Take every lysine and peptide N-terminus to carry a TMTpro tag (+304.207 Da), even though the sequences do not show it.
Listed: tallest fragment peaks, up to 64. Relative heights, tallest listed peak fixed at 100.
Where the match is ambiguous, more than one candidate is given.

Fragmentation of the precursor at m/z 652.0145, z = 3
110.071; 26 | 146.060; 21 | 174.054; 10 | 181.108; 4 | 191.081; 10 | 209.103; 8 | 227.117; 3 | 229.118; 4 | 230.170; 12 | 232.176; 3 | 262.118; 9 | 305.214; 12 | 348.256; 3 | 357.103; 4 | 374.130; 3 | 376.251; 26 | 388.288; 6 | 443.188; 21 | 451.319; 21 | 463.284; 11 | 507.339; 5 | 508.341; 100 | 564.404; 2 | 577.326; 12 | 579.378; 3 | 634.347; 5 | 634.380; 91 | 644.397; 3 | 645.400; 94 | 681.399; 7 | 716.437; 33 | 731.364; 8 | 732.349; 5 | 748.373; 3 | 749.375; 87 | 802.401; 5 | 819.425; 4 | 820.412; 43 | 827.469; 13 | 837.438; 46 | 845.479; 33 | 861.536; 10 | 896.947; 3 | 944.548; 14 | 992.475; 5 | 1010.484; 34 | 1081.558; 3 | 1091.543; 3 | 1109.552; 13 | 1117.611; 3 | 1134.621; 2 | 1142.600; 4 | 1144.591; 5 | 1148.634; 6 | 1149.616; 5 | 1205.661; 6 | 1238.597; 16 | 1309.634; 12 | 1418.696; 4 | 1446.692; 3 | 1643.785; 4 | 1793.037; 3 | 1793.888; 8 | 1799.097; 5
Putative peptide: ASNGDAW(kyn)VEAHGK
Reliability: 0.90
Modified residues: oxidation to kynurenine on W7
Formula: C72[13C]14H134N20[15N]4O27
Monoisotopic mass: 1953.0201 Da
Precursor error: +0.8 ppm
Cleavages seen: 12 of 12
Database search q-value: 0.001
From protein: Stress-70 protein, mitochondrial (Hspa9, P38647)
Species: Mus musculus
Assignments: imm(H) = 110.071, AH-CO internal = 181.108, AH internal = 209.103, VE internal = 229.118, AW(kyn) internal = 262.118, cleaved tag = 305.214, a_1 = 348.256, SNGD internal = 374.130, b_1 = 376.251, y_1 = 451.319, b_2 = 463.284, y_2 = 508.341, b_3 = 577.326, b_4 = 634.347, y_3 = 645.400, y_4 = 716.437, b_5-H2O = 731.364, b_5-NH3 = 732.349, b_5 = 749.375, b_6-H2O = 802.401, b_6 = 820.412, y_5-H2O = 827.469, y_5 = 845.479, y_6 = 944.548, b_7-H2O = 992.475, b_7 = 1010.484, a_8 = 1081.558, b_8-H2O = 1091.543, b_8 = 1109.552, y_7 = 1134.621, y_8 = 1205.661, b_9 = 1238.597, b_10 = 1309.634, a_11 = 1418.696, b_11 = 1446.692

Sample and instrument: The sample is from Mus musculus. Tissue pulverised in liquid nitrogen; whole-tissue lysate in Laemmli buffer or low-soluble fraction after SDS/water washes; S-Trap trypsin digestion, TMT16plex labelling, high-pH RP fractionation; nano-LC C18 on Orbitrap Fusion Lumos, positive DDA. Protease: trypsin. Recorded on Orbitrap Fusion Lumos.